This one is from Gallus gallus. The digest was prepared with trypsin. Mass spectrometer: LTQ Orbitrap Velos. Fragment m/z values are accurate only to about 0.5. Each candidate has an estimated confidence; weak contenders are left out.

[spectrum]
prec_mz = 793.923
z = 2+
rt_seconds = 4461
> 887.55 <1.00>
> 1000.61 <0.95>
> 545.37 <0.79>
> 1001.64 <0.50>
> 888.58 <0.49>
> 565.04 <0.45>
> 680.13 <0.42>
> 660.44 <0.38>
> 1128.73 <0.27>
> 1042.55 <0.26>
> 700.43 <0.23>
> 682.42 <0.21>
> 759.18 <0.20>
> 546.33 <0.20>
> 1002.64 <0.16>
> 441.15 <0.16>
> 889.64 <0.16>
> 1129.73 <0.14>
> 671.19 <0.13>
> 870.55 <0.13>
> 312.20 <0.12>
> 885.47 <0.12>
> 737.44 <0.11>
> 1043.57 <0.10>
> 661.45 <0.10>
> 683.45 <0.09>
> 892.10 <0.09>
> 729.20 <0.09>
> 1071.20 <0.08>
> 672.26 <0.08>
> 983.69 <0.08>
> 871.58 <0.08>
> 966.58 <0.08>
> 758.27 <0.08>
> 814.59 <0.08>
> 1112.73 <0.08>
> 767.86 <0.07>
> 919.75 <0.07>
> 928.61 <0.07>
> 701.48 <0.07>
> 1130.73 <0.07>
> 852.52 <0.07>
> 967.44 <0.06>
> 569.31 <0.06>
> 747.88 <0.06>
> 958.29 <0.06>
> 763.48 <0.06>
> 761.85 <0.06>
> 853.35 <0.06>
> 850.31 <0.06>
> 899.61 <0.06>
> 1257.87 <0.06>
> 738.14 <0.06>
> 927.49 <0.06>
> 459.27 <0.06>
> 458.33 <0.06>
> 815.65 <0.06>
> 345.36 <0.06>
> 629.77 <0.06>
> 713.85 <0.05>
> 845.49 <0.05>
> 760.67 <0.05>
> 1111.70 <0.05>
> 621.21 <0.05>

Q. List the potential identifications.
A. {"(+42.01)-ADTEKLNLDSIIGR": "near certain"}

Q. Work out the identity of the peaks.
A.
345.36: y_3
458.33: y_4
545.37: y_5
660.44: y_6
887.55: y_8
1000.61: y_9
1128.73: y_10
565.04: y_10^2
1257.87: y_11
680.13: y_12^2
737.44: y_13^2
459.27: b_4
700.43: b_6
814.59: b_7
927.49: b_8
1042.55: b_9
870.55: y_8-NH3
983.69: y_9-NH3
312.20: b_3-H2O
441.15: b_4-H2O
569.31: b_5-H2O
682.42: b_6-H2O
899.61: a_8
546.33: y_5 isotope
661.45: y_6 isotope
701.48: b_6 isotope
871.58: y_8-NH3 isotope
888.58: y_8 isotope
1001.64: y_9 isotope
1043.57: b_9 isotope
1129.73: y_10 isotope